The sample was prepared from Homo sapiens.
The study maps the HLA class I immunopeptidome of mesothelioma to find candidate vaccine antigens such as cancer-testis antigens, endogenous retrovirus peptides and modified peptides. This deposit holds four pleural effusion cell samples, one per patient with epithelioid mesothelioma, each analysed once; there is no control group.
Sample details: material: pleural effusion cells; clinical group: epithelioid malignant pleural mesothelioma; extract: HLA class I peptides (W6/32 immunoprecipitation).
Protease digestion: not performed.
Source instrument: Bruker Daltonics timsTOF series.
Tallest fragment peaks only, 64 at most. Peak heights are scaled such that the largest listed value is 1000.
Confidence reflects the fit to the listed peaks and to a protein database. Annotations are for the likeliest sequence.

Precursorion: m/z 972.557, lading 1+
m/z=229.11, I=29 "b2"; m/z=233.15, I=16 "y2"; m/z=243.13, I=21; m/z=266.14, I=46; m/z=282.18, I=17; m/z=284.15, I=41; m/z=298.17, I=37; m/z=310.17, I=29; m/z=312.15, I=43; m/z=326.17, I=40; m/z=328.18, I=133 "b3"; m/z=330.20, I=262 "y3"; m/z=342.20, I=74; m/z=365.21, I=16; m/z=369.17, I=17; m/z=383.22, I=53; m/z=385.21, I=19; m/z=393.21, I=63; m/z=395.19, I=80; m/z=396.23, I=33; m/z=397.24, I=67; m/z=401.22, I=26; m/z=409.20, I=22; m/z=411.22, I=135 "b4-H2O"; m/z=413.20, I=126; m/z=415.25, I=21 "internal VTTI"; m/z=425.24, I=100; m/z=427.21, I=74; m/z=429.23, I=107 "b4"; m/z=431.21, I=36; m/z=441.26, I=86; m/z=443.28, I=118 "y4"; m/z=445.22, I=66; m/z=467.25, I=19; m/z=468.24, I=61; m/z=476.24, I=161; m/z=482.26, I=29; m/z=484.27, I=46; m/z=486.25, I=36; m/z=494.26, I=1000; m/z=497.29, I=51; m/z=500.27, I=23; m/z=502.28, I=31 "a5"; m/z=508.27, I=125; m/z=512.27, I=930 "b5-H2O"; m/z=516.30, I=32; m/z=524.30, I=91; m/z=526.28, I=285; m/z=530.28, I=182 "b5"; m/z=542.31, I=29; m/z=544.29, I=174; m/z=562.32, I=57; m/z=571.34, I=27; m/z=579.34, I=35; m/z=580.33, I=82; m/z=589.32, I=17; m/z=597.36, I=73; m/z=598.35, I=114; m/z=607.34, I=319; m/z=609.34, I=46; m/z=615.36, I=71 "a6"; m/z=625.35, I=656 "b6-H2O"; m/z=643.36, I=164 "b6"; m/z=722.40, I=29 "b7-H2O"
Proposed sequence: EVVTTIPTI, 99%
Modifications: none
Elemental formula: C44H77N9O15
Calculated monoisotopic mass: 971.5539 Da
Explained intensity: 41%
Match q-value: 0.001
From protein: ADP-ribosylation factor-like protein 1 (ARL1, P40616)
Protein positions: 41-49
Protein's organism: Homo sapiens
Measured neutral mass: 971.550 Da
Order not shown by the fragments: E1-V2, T8-I9